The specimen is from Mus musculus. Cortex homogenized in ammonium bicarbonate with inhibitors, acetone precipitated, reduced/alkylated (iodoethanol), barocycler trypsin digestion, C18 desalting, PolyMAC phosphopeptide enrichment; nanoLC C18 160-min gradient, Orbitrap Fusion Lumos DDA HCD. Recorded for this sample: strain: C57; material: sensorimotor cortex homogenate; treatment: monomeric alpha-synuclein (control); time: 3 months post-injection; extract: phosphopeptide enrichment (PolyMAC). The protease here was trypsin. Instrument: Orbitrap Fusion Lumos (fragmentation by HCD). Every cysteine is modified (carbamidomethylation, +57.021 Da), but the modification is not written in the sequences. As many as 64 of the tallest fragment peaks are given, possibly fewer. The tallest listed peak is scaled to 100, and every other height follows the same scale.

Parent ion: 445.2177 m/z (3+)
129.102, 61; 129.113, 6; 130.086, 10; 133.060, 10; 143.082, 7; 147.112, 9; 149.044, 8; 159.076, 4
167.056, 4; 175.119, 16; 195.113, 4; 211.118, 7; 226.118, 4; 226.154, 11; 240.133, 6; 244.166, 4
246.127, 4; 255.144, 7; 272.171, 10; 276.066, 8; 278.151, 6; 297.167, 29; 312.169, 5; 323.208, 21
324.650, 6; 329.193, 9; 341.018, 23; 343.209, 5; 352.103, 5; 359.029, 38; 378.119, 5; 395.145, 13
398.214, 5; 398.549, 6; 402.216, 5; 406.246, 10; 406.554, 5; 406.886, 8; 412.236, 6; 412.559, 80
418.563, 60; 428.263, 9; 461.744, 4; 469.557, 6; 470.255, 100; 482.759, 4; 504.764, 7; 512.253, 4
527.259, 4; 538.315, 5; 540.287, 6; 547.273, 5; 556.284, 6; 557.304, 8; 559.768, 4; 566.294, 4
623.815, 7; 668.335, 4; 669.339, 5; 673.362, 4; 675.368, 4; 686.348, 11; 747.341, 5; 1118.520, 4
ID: ARS(ph)PREEVGPR
Match probability: 0.99
Monoisotopic mass: 1332.6300 Da | Precursor mass error: +1.0 ppm | Explained intensity: 44% | Cleavages seen: 7 of 10
Interpreted peaks: 470.255 is y8^2, 412.559 is p-H3PO4^3, 297.167 is b3-H3PO4, 175.119 is y1, 395.145 is b3, 686.348 is y6, 272.171 is y2, 428.263 is y4, 329.193 is y3, 557.304 is y5, 211.118 is b2-NH3, 504.764 is y9-H3PO4^2, 255.144 is y2-NH3, 129.113 is imm R, 324.650 is b5^2, 378.119 is b3-NH3, 312.169 is y3-NH3, 668.335 is y6-H2O, 461.744 is y8-NH3^2